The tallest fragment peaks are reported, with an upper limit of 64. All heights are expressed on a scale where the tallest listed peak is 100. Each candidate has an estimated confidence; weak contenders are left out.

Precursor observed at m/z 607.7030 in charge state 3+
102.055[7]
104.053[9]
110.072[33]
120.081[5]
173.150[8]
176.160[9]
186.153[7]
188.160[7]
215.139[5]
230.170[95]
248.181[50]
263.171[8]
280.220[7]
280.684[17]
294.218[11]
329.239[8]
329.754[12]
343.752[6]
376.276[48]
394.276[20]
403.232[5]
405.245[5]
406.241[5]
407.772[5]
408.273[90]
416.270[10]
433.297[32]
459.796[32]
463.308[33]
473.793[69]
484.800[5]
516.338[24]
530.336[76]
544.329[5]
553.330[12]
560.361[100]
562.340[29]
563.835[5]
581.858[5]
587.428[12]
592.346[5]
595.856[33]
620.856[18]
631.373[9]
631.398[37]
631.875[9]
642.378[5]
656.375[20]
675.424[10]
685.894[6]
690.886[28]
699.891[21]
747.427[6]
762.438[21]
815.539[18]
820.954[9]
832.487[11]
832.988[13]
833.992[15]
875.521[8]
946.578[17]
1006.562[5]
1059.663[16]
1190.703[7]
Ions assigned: y1 (376.276), y2 (463.308), y3 (560.361), y3++ (280.684), y4 (631.398), y5 (762.438), y6 (875.521), y7 (1006.562), b1 (587.428), b1++ (294.218), b2++ (343.752), b3 (815.539), b3++ (408.273), b4 (946.578), b4++ (473.793), b5 (1059.663), b5++ (530.336), b6 (1190.703), b6++ (595.856), b7++ (631.373), E immonium (102.055), M immonium (104.053), tag ion (230.170), b7++ M+1 (631.875)
Peptide: (tmt)-K(tmt)VEMLMAPSK(tmt)
Match probability: 0.99
PTMs: a TMT 6/10/11-plex tag on the N-terminus, a TMT 6/10/11-plex tag on K1 and a TMT 6/10/11-plex tag on K10; Elemental formula: C73[13C]12H148N15[15N]3O20S2; Calculated mass: 1820.0872 Da; Error: -0.0 ppm; Explained intensity: 59%; Bonds covered: 9 of 9; Source protein: Kinectin (Ktn1, Q61595); Stretches of unproven order: none

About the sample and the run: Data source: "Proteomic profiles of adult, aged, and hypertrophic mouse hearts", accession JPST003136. Organism: Mus musculus. The sample: strain: C57BL/6J; material: heart left ventricle. Cleavage enzyme: trypsin. The measurements used Q Exactive as the mass spectrometer and HCD for fragmentation.